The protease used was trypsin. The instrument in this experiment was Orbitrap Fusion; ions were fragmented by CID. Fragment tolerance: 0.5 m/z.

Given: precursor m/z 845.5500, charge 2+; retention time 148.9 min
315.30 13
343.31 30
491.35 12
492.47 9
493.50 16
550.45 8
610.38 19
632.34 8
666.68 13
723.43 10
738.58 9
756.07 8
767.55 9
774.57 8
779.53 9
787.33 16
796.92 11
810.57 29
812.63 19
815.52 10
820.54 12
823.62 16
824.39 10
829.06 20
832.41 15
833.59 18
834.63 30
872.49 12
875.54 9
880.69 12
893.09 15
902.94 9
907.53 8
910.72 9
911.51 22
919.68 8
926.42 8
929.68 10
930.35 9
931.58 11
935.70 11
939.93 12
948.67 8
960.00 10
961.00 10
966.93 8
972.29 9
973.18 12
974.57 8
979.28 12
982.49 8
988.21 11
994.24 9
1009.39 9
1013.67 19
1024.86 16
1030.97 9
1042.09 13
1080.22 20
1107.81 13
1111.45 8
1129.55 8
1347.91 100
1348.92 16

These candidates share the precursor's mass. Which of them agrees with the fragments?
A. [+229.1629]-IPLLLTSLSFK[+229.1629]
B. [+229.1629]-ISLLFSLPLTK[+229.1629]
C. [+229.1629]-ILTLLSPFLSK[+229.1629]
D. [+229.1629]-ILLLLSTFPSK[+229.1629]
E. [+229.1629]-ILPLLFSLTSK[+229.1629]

A
The b and y ion matches total 10 for A, 2 for B, 5 for C, 2 for D and 8 for E.

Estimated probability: 0.99
Explained peaks:
a1: 315.30
b1: 343.31
y3: 610.38
y4: 723.43
b5: 779.53
y5: 810.57
b6: 880.69
y6: 911.51
y10: 1347.91
y10 iso1: 1348.92